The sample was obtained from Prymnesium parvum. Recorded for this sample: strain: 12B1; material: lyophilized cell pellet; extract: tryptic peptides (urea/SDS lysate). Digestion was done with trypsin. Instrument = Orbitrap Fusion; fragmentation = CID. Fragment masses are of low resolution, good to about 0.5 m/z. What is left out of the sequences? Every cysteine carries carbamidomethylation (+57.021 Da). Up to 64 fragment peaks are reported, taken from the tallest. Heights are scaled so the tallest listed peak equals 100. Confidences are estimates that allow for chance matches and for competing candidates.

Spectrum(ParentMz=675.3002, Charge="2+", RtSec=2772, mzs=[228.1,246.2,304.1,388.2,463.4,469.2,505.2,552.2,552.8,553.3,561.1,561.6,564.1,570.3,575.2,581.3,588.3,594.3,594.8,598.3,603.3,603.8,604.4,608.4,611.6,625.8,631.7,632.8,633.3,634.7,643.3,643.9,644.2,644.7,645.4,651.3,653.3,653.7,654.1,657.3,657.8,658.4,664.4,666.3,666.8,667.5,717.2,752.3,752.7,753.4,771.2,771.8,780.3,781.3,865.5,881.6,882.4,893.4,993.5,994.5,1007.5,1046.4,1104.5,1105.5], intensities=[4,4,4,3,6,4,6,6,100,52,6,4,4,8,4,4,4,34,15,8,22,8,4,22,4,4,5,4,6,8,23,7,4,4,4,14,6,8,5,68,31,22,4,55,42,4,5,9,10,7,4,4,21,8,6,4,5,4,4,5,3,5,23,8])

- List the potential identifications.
  GSTPNIM[Oxidation]DDVER
P(correct): 0.99

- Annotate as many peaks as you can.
  304.1  y2
633.3  y5
780.3  y6
893.4  y7
1007.5  y8
1104.5  y9
552.8  y9 2+
603.3  y10 2+
246.2  b3
570.3  b6
717.2  b7
1046.4  b10
594.3  y10-H2O 2+
228.1  b3-H2O
552.2  b6-H2O
666.3  precursor-H2O 2+
781.3  y6 M+1
1105.5  y9 M+1

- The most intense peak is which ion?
  The annotation at m/z 552.8 is y9 2+, which stands for the last 9 residues (PNIMDDVER), charge 2+.

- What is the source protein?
  CCT-theta (AB1Y20_011007, A0AB34IKJ1), residues 385 to 396.

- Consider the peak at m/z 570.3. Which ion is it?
  Ion: b6. m/z: 570.3. Corresponds to the first 6 residues (GSTPNI), charge 1+.

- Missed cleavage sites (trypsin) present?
  There are none.